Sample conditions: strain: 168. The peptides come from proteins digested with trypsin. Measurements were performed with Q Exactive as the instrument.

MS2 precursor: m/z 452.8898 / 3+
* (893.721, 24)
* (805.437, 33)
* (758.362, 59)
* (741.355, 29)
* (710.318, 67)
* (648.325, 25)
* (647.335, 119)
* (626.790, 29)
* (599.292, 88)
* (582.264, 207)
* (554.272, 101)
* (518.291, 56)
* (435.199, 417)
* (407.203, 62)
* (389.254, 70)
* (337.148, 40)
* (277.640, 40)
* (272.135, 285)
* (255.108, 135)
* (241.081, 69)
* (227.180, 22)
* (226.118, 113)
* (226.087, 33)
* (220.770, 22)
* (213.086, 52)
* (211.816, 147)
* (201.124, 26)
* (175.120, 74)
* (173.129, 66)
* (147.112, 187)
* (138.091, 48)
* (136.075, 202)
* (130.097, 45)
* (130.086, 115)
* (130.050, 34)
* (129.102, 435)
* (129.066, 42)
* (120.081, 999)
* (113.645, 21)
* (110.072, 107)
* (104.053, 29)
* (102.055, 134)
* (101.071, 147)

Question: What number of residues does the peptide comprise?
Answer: Peptide length = 10 residues.

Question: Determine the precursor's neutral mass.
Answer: Applying (m/z − 1.00728) × 3 yields 1355.648 Da.

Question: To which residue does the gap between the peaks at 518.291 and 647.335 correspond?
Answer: The spacing comes out at 129.044. That corresponds to glutamate (E), residue mass 129.043.

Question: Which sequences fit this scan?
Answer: DRYFQEENKK
Probability: 99%

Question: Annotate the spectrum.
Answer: 101.071 imm. Q, 102.055 imm. E, 120.081 imm. F, 129.102 y1-H2O, 130.086 y1-NH3, 136.075 imm. Y, 147.112 y1, 255.108 b2-NH3, 272.135 b2, 389.254 y3, 407.203 a3, 435.199 b3, 518.291 y4, 554.272 a4, 582.264 b4, 647.335 y5, 710.318 b5, 758.362 y6-NH3

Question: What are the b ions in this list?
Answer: b2, b3, b4 and b5.